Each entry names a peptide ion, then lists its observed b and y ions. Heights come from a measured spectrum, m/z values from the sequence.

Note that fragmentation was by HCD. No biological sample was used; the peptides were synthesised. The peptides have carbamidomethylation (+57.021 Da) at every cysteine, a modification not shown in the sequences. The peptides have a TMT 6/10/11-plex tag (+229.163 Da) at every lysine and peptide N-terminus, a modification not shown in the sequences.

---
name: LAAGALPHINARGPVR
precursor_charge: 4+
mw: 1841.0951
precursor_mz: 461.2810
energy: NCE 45
productMz: [175.119,186.124,328.204,340.533,343.254,371.240,385.225,414.291,428.262,441.767,485.328,510.297,542.350,558.823,613.387,769.443,882.527]
intensity: [28,1,1,7,29,4,4,39,13,20,40,17,100,13,36,2,2]
assignment: ["y1","y3^2","y6^2","y9^3","b1","y3","y7^2","b2","y4","y8^2","b3","y9^2","b4","y10^2","b5","y7","y8"]

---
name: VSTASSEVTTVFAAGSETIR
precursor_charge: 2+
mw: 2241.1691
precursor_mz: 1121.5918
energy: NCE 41
productMz: [175.119,288.203,329.239,389.251,416.271,517.318,518.293,588.355,605.325,662.347,675.387,733.384,762.419,804.421,891.462,951.489,990.531,1050.558,1091.578,1151.605,1192.626,1252.653,1291.694,1351.722,1480.764,1567.796,1654.828,1725.865,1826.913,1913.945]
intensity: [63,13,71,26,48,51,5,40,8,16,42,24,33,21,100,33,42,19,17,25,14,32,5,28,15,17,20,19,8,17]
assignment: ["y1","y2","b1","y3","b2","b3","y4","b4","y5","y6","b5","y7","b6","y8","b7","y9","b8","y10","b9","y11","b10","y12","b11","y13","y14","y15","y16","y17","y18","y19"]

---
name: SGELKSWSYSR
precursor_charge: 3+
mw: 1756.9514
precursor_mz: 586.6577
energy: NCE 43
productMz: [175.119,262.151,317.202,374.224,425.214,487.308,503.266,512.246,530.824,571.811,616.350,623.863,628.353,667.379,692.875,698.326,721.385,748.911,785.358,792.427,1142.616]
intensity: [100,16,21,16,14,41,68,21,50,6,23,19,11,28,2,15,10,3,24,18,2]
assignment: ["y1","y2","b1","b2","y3","b5^2","b3","y4","b6^2","y7^2","b4","b7^2","y8^2","b8^2","y9^2","y5","y10^2","b9^2","y6","b10^2","y7"]

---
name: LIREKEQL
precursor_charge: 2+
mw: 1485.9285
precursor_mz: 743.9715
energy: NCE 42
productMz: [343.254,456.338,516.306,549.874,572.848,612.439,614.395,678.424,741.482,746.461,875.504,1031.605,1144.689]
intensity: [100,52,7,9,7,27,59,30,32,27,25,9,16]
assignment: ["b1","b2","y6^2","b5^2","y7^2","b3","b6^2","b7^2","b4","y4","y5","y6","y7"]